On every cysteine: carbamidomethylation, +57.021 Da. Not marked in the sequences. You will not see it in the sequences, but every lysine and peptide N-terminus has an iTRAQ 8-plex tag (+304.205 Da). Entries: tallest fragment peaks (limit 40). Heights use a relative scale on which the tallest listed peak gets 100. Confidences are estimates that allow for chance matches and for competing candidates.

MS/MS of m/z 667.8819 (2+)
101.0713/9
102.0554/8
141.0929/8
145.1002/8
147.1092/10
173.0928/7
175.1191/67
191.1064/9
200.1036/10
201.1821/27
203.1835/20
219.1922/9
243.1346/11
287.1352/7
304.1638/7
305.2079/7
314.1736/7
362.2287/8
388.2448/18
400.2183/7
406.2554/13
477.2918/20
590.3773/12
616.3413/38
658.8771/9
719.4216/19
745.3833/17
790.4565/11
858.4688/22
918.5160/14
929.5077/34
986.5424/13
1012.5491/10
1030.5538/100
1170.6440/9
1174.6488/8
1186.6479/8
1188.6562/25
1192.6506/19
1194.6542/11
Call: TALEAQLER
Confidence in the match: 0.99
Other contenders: n/a
PTMs: only the fixed ones | Precursor mass error: -1.2 ppm | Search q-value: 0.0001 | Observed mass: 1333.749 Da | Residues whose order the peaks leave open: none
What each peak is:
- 175.1191: y1+
- 616.3413: y5+
- 929.5077: y8+
- 858.4688: y7+
- 477.2918: b2+
- 719.4216: b4+
- 745.3833: y6+
- 918.5160: b6+
- 406.2554: b1+
- 590.3773: b3+
- 790.4565: b5+
- 243.1346: int(LE)
- 200.1036: int(AQ)
- 658.8771: precursor-H2O++
- 101.0713: immonium Q
- 102.0554: immonium E
- 287.1352: y2-NH3+
- 304.1638: y2+
- 400.2183: y3-NH3+

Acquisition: The biological material was derived from Capra hircus. Experimental condition: strain: Anhui white goat; material: ovary; itraq mix: prepubertal and pubertal ovaries. Proteins were digested with trypsin. The mass spectrometer used for acquisition was Q Exactive HF.